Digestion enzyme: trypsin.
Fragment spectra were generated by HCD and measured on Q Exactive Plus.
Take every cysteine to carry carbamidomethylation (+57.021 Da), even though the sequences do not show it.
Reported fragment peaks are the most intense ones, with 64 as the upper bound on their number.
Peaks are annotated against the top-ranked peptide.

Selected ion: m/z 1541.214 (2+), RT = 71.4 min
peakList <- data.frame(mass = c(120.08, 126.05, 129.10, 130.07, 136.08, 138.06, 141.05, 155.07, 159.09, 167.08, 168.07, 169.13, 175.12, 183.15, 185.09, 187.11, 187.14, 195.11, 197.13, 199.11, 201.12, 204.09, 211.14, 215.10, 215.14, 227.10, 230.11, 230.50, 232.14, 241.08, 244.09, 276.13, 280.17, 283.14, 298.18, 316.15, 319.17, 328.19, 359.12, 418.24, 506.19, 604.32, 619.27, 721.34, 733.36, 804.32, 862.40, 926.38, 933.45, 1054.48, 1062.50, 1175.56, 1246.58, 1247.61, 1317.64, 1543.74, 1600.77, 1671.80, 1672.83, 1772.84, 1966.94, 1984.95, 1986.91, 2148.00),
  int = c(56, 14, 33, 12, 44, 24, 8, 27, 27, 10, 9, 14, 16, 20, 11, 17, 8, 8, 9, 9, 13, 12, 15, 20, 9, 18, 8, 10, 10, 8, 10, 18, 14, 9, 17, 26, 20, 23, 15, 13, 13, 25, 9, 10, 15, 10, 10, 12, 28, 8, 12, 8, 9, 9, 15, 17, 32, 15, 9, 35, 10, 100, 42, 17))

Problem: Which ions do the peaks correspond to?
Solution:
ion	m/z
y1	175.12
y2	232.14
y3	319.17
y4	418.24
y5	604.32
y6	733.36
y7	862.40
y8	933.45
y9	1062.50
y10	1175.56
y11	1246.58
y12	1317.64
y14	1543.74
y15	1600.77
y16	1671.80
y17	1772.84
y19	1984.95
y20	2148.00
b3	316.15
y19-H2O	1966.94
b7-NH3	804.32
internal-VS	187.11
internal-PE-CO	199.11
internal-PE	227.10
internal-TAG	230.11
internal-QD	244.09
internal-FQ	276.13
internal-QDD	359.12
internal-FQDD	506.19
imm(F)	120.08
imm(Y)	136.08
imm(W)	159.09

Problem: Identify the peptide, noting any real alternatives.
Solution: SDLFQDDLYPDTAGPEAALEAEEWVSGR [firm]